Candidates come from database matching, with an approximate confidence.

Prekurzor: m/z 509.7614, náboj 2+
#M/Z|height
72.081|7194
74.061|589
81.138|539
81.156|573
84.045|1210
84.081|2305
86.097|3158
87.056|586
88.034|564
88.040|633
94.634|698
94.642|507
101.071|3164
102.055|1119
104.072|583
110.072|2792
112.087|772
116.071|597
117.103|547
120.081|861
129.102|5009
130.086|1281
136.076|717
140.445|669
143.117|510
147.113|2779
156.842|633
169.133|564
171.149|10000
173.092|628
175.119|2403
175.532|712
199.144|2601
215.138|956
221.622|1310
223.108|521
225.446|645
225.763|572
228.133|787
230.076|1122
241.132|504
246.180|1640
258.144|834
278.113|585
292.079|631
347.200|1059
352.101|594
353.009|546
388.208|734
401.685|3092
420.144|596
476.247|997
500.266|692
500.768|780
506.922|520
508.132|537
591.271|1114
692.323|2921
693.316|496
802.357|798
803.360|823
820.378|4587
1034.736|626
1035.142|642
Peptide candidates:
  VVQTDETAR	confident, 99%
Backbone bonds with an ion: 6 of 8; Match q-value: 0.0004; Protein match: Ubiquitin-like modifier-activating enzyme 6 (UBA6, A0AVT1); Protein positions: 801-809; Neutral mass: 1017.508 Da
Assigned peaks: y1 +R = 175.119; y3 +TA = 347.200; y4 +E = 476.247; y5 +D = 591.271; y6 +T = 692.323; y7 +Q = 820.378; b2 +VV = 199.144; y7-H2O++ = 401.685; a2 = 171.149; TA internal = 173.092; VQ internal = 228.133; immonium V = 72.081; immonium T = 74.061; immonium E-H2O = 84.045; immonium D = 88.040; immonium Q = 101.071; immonium E = 102.055; immonium R-NH3 = 112.087

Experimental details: This one is from Homo sapiens. Conditions of this sample: strain: HEK293; material: cell lysate; extract: GFP-Trap affinity pull-down. Protein cleavage by trypsin. MS instrument: Q Exactive HF-X | fragmentation: HCD.